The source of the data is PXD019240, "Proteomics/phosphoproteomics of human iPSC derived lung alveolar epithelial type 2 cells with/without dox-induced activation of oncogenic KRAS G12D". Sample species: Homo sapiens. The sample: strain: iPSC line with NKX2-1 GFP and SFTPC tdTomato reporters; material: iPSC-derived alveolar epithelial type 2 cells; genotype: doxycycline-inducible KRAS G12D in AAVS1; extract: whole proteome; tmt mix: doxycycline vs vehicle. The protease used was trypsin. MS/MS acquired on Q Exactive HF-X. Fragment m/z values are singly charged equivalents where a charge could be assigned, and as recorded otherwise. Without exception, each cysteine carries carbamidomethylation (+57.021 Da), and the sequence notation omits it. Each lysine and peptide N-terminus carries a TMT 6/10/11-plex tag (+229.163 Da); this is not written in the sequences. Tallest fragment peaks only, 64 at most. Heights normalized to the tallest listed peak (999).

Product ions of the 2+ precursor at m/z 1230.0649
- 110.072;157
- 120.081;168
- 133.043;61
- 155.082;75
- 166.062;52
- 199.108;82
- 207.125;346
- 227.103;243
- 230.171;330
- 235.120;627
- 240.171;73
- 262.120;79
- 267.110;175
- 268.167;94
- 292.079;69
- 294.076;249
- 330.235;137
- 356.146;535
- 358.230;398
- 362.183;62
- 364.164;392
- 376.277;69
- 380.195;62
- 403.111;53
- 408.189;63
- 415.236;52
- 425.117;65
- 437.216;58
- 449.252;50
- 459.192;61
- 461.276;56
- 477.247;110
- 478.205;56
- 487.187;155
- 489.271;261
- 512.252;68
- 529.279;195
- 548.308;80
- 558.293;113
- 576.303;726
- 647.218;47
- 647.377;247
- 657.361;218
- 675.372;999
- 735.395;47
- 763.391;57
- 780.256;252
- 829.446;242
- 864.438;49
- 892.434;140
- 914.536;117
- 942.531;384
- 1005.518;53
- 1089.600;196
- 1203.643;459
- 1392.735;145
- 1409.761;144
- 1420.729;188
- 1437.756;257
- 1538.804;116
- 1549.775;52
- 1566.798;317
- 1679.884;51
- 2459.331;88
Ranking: {"QMSVPGIFNPHEIPEEMCD": 0.99}
Mods: only the fixed ones; Chemical formula: C103[13C]4H164N25[15N]O34S3; Monoisotopic mass: 2458.1170 Da; Mass error: -0.7 ppm; Bond coverage: 13 of 18; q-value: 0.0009; From protein: Exportin-1 (XPO1, O14980); Residues: 1053-1071; Organism: Homo sapiens
Ions assigned: 675.372 -> b4, 576.303 -> b3, 235.120 -> int(PH), 356.146 -> int(PEE), 1203.643 -> b9, 358.230 -> b1, 364.164 -> int(PHE), 942.531 -> b7, 207.125 -> int(PH-CO), 230.171 -> intact tag, 1566.798 -> b12, 489.271 -> b2, 1437.756 -> b11, 780.256 -> y6, 294.076 -> y2, 647.377 -> a4, 227.103 -> int(PE), 829.446 -> b6, 657.361 -> b4-H2O, 1089.600 -> b8, 529.279 -> int(PGIFN), 1420.729 -> b11-NH3, 267.110 -> int(HE), 120.081 -> immonium F, 110.072 -> immonium H, 487.187 -> int(PEEM), 1409.761 -> a11, 330.235 -> a1, 914.536 -> a7, 1538.804 -> a12, 558.293 -> b3-H2O, 477.247 -> int(PHEI), 268.167 -> int(PGI), 199.108 -> int(PE-CO), 548.308 -> a3, 262.120 -> int(FN), 155.082 -> int(PG), 292.079 -> int(MC), 425.117 -> y3, 362.183 -> int(HEI-H2O), 380.195 -> int(HEI), 133.043 -> immonium C(cam), 478.205 -> int(NPHE), 461.276 -> a2, 415.236 -> int(PGIF), 1549.775 -> b12-NH3, 1679.884 -> b13, 647.218 -> int(PEEMC)